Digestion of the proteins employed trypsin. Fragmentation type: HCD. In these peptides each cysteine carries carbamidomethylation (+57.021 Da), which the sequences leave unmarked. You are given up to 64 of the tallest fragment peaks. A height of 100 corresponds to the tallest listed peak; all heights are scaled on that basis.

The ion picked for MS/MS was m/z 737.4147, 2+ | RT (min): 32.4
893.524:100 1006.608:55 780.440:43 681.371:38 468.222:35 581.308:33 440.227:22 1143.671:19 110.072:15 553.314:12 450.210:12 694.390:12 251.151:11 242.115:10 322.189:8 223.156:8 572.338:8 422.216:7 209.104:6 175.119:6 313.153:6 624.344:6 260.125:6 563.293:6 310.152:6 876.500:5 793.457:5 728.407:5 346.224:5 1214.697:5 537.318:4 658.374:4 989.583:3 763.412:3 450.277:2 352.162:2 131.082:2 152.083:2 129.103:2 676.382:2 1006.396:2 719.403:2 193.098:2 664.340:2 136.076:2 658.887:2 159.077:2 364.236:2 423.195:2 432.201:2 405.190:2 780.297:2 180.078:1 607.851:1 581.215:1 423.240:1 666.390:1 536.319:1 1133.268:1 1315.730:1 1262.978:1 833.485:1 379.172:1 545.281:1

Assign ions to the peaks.
- immonium H, 110.072
- a2, 131.082
- b2, 159.077
- y1, 175.119
- int AH, 209.104
- int HI-28, 223.156
- b3-18, 242.115
- int HI, 251.151
- b3, 260.125
- int TAH, 310.152
- b4-18, 313.153
- y2, 322.189
- int HII, 364.236
- int TAHI, 423.240
- a5, 440.227
- b5-18, 450.210
- b5, 468.222
- y4, 537.318
- a6, 553.314
- b6-18, 563.293
- y10^2, 572.338
- b6, 581.308
- y11^2, 607.851
- y5, 624.344
- y12^2, 658.374
- y6-17, 664.340
- b7-18, 676.382
- y6, 681.371
- b7, 694.390
- precursor-18^2, 728.407
- y7-17, 763.412
- y7, 780.440
- b8, 793.457
- y8-17, 876.500
- y8, 893.524
- y9-17, 989.583
- y9, 1006.608
- y10, 1143.671
- y11, 1214.697

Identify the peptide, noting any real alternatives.
SATAHIIVGSSKFR
Est. probability: 99%
Also possible: -